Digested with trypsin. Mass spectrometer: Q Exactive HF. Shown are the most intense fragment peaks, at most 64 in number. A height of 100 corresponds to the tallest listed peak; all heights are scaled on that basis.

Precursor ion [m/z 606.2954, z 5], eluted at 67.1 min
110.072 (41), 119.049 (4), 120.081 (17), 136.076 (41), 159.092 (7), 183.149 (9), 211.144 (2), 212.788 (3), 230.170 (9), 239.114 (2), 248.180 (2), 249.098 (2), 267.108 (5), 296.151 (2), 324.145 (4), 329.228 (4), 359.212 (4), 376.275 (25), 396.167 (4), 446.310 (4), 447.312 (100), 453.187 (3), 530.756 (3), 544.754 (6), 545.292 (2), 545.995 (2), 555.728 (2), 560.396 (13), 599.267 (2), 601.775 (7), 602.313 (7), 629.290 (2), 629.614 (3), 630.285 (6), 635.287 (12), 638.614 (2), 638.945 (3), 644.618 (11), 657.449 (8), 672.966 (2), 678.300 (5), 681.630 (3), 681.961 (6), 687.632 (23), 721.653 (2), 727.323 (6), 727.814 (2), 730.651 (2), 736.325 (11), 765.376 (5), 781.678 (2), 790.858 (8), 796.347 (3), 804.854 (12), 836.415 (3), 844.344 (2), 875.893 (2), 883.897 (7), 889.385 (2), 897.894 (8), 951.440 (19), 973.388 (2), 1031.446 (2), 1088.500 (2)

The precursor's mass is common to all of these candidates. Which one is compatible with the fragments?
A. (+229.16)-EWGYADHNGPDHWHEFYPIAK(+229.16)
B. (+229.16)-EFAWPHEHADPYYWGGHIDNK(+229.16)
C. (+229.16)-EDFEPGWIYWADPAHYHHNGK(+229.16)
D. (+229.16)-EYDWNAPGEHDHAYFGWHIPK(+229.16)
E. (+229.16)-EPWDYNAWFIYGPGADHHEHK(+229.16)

Candidate A.

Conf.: very strong, 99%
Peaks accounted for:
y2: 447.312
Imm-H: 110.072
Imm-Y: 136.076
y1: 376.275
b15+++: 687.632
b6: 951.440
Imm-F: 120.081
y3: 560.396
b12++: 804.854
b11++: 736.325
b14+++: 644.618
cleaved tag: 230.170
int PI-CO: 183.149
b13++: 897.894
y4: 657.449
b3: 602.313
Imm-W: 159.092
b8++: 601.775
b7++: 544.754
b11-H2O++: 727.323
b9++: 630.285
int HE: 267.108
b4: 765.376
y4++: 329.228
b1: 359.212
int HW: 324.145
b5: 836.415
b12-NH3++: 796.347
int WHE: 453.187
b13-NH3++: 889.385
int HW-CO: 296.151
b11-NH3++: 727.814
int PI: 211.144
b2: 545.292
int HE-H2O: 249.098
int HE-CO: 239.114
b7: 1088.500